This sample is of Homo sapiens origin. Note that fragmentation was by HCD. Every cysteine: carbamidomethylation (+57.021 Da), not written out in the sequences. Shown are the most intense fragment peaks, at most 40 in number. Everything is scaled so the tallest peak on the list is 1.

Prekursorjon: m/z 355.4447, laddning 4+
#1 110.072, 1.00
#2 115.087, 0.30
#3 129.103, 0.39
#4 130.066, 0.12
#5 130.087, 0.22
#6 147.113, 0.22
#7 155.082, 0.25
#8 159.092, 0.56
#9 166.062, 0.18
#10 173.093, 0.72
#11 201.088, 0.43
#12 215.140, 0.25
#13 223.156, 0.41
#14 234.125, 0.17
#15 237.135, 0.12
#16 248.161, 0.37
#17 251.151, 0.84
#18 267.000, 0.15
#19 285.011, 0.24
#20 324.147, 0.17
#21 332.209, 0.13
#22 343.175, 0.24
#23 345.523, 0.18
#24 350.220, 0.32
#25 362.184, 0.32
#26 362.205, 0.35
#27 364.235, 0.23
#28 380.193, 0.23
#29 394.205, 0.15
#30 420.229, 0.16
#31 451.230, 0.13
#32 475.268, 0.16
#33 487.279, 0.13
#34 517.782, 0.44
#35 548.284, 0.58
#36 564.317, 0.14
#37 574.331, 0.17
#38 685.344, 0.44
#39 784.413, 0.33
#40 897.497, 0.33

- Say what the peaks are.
  110.072 = H immonium | 115.087 = a2 | 129.103 = y1-18 | 130.087 = y1-17 | 147.113 = y1 | 159.092 = W immonium | 173.093 = y3-17^2 | 201.088 = internal AE | 223.156 = internal LH-28 | 237.135 = internal VH | 248.161 = y2 | 251.151 = internal LH | 324.147 = internal HW | 343.175 = y5^2 | 345.523 = y8^3 | 350.220 = internal HLV | 362.184 = internal ELH-18 | 362.205 = y3 | 364.235 = internal LHL | 380.193 = internal ELH | 451.230 = internal AELH | 487.279 = internal HLVH | 517.782 = y8^2 | 548.284 = y4 | 685.344 = y5 | 784.413 = y6 | 897.497 = y7

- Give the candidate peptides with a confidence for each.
  1. AAELHLVHWNTK, 99%

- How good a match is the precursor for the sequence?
  The deviation from the calculated m/z of 355.4439 is +2.2 ppm.